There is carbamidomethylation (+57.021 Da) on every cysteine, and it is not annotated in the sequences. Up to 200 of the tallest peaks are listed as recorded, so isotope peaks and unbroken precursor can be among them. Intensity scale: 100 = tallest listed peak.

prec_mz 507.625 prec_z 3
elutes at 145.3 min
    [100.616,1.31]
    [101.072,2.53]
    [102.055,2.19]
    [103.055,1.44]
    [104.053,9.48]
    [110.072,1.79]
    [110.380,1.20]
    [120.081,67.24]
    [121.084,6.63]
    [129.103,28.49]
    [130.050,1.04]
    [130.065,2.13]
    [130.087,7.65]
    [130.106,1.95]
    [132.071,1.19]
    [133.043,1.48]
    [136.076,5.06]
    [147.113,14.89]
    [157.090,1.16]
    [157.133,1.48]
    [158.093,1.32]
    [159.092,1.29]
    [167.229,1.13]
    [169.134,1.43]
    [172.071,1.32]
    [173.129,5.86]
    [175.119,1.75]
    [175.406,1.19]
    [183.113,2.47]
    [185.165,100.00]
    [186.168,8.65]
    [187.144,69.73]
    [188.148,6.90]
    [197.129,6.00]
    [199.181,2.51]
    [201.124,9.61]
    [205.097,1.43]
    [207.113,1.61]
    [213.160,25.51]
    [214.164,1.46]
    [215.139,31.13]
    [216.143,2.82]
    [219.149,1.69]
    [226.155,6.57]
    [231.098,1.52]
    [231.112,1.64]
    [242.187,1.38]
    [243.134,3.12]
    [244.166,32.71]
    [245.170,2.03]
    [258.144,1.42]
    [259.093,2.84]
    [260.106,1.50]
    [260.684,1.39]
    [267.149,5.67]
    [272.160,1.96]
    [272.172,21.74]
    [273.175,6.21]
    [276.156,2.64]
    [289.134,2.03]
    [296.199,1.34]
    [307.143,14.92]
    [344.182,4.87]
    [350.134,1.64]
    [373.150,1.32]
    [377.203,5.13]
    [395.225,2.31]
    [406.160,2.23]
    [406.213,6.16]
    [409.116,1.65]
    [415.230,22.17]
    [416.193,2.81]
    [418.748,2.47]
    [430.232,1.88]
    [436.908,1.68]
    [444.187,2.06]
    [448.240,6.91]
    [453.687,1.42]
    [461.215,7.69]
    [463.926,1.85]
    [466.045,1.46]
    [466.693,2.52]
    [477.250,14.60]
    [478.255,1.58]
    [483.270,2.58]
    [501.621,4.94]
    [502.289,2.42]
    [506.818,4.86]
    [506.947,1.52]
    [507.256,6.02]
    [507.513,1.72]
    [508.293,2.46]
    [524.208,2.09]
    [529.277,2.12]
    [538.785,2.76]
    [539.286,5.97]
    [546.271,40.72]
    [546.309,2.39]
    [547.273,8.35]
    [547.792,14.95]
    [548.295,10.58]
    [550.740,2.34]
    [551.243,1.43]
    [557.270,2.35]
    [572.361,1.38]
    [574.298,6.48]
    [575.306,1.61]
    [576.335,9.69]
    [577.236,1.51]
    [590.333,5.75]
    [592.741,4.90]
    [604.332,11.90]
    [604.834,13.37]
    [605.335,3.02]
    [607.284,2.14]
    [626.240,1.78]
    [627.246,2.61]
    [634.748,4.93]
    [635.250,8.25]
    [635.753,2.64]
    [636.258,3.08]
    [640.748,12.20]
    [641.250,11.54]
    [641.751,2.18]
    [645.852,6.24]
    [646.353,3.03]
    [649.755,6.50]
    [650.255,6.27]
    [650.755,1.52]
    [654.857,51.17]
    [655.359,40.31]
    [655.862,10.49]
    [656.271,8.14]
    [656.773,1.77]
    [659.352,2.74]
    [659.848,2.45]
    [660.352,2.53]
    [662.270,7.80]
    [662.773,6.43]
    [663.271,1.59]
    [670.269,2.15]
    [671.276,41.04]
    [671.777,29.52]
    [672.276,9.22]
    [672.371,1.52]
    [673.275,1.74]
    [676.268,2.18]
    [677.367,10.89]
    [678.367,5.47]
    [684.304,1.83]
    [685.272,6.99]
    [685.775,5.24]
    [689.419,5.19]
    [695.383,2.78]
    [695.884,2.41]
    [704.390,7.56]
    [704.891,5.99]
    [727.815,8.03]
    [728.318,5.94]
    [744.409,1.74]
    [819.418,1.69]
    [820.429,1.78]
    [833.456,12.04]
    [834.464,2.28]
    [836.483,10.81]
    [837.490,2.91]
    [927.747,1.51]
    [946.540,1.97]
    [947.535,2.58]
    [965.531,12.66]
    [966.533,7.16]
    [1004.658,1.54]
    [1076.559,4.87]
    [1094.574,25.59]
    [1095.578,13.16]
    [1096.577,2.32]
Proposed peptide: LVTLEEFLKATEK (99%)
Calculated monoisotopic mass: 1519.8498 Da; Explained intensity: 55%; Cleavages seen: 12 of 12; Taxon: Homo sapiens
Peak annotations: E immonium = 102.055 | F immonium = 120.081 | F immonium iso1 = 121.084 | y1-H2O = 129.103 | y1-NH3 = 130.087 | y1 = 147.113 | internal VT-CO = 173.129 | internal VT-H2O = 183.113 | a2 = 185.165 | a2 iso1 = 186.168 | internal TL-CO = 187.144 | internal TL-CO iso1 = 188.148 | internal TL-H2O = 197.129 | internal VT = 201.124 | b2 = 213.160 | b2 iso1 = 214.164 | internal TL = 215.139 | internal TL iso1 = 216.143 | internal TE = 231.098 | internal LK = 242.187 | internal LE = 243.134 | y2-H2O = 258.144 | internal EE = 259.093 | y2 = 276.156 | b3-H2O = 296.199 | internal TLE = 344.182 | y3 = 377.203 | internal EEF = 406.160 | y7++ = 418.748 | y4-H2O = 430.232 | y11+++ = 436.908 | y4 = 448.240 | y8++ = 483.270 | p-H2O+++ = 501.621 | y9-H2O++ = 538.785 | y9++ = 547.792 | y9++ iso1 = 548.295 | y5 = 576.335 | y10++ = 604.332 | y10++ iso1 = 604.834 | y10++ iso2 = 605.335 | y11-H2O++ = 645.852 | y11-H2O++ iso1 = 646.353 | y11++ = 654.857 | y11++ iso1 = 655.359 | y11++ iso2 = 655.862 | y6 = 689.419 | y12-H2O++ = 695.383 | y12-H2O++ iso1 = 695.884 | y12++ = 704.390 | y12++ iso1 = 704.891 | y7 = 836.483 | y7 iso1 = 837.490 | y8 = 965.531 | y8 iso1 = 966.533 | y9-H2O = 1076.559 | y9 = 1094.574 | y9 iso1 = 1095.578 | y9 iso2 = 1096.577

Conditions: This sample is of Homo sapiens origin. Sample details: strain: K562; material: cytoplasmic fraction; extract: total protein; method: nanoLC-MS/MS Q Exactive Plus, data-dependent. Digestion of the proteins employed trypsin. Note that fragmentation was by HCD.